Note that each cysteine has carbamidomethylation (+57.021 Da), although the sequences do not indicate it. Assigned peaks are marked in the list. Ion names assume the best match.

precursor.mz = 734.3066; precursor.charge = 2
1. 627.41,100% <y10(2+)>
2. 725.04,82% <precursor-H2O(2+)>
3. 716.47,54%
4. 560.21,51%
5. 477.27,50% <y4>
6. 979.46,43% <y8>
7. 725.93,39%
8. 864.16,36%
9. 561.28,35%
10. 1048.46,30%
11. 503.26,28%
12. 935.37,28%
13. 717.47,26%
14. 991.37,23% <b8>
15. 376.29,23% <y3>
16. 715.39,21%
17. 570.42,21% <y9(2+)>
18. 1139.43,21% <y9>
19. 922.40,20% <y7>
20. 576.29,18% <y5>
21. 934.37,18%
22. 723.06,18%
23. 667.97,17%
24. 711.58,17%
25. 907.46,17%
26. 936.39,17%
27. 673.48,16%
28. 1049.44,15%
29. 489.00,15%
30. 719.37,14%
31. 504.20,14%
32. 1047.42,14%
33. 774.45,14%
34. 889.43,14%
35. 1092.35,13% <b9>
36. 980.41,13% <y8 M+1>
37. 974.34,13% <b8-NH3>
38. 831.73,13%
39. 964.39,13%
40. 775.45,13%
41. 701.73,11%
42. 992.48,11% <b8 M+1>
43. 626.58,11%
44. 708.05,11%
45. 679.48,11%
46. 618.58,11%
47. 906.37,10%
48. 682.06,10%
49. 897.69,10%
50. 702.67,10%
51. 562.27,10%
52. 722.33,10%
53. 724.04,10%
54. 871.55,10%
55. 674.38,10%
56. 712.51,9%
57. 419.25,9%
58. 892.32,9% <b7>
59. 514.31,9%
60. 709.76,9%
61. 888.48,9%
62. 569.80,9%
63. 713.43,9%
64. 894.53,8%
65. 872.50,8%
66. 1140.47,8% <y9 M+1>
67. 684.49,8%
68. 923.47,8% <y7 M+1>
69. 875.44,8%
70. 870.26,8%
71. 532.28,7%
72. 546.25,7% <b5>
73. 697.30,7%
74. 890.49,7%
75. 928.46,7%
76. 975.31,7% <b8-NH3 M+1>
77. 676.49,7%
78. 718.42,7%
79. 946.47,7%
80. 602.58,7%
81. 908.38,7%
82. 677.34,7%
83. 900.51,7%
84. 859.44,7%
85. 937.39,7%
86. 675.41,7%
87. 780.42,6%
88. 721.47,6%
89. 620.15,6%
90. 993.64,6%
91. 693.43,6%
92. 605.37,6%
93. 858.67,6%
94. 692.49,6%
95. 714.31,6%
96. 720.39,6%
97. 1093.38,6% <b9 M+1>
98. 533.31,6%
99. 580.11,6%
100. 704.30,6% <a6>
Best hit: DVNCGWCVTSNR (almost certain)
Modified residues: only the fixed ones | Formula: C58H90N20O21S2 | Explained intensity: 33% | Cleavages seen: 7 of 11 | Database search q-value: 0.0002 | Taxon: Magallana gigas

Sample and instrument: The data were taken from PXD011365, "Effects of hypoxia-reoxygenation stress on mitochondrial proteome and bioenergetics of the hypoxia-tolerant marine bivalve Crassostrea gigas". The sample was prepared from Magallana gigas. Conditions of this sample: material: gill mitochondria; extract: phosphoprotein-enriched mitochondrial proteins. The enzyme used for digestion was trypsin. Fragment masses are of low resolution, good to about 0.5 m/z.